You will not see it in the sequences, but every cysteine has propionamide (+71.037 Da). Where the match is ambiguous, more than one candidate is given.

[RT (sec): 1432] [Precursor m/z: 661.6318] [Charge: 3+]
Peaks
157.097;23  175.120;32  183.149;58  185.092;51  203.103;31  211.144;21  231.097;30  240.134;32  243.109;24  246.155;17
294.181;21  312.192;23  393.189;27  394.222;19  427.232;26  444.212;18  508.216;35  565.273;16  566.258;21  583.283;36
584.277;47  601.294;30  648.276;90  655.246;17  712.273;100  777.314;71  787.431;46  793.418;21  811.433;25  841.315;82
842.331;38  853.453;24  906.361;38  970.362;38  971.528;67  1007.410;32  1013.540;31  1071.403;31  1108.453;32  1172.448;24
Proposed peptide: EKNQTPITTEEGM[Oxidation]DM[Oxidation]AR
Reliability: 0.99
PTMs: oxidation on M13 and oxidation on M15
Formula: C78H131N23O33S2
Theoretical neutral mass: 1981.8721 Da
Precursor mass error: +0.7 ppm
Intensity explained: 79%
Bonds covered: 11 of 16
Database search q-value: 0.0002
From protein: Uncharacterized protein (PANT1444_LOCUS16949, A0A7S0F3U2)
Position in protein: 134-150
Observed mass: 1981.874 Da
Order taken from the database: E1-T5, P6-I7
Fragment ions: 175.120 [y1] | 246.155 [y2] | 393.189 [y3] | 508.216 [y4] | 655.246 [y5] | 712.273 [y6] | 841.315 [y7] | 970.362 [y8] | 1071.403 [y9] | 1172.448 [y10] | 601.294 [b5] | 811.433 [b7] | 1013.540 [b9] | 648.276 [y6-CH4SO] | 777.314 [y7-CH4SO] | 906.361 [y8-CH4SO] | 1007.410 [y9-CH4SO] | 1108.453 [y10-CH4SO] | 240.134 [b2-H2O] | 583.283 [b5-H2O] | 584.277 [b5-NH3] | 793.418 [b7-H2O] | 183.149 [int. PI-CO] | 185.092 [int. TT-H2O] | 203.103 [int. TT] | 211.144 [int. PI] | 231.097 [int. TE] | 243.109 [int. NQ] | 294.181 [int. TPI-H2O] | 312.192 [int. TPI]

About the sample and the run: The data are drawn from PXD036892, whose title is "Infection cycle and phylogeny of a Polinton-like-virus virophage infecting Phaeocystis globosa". Conditions of this sample: method: Q Exactive HF. The digestion used trypsin. The method of fragmentation was HCD.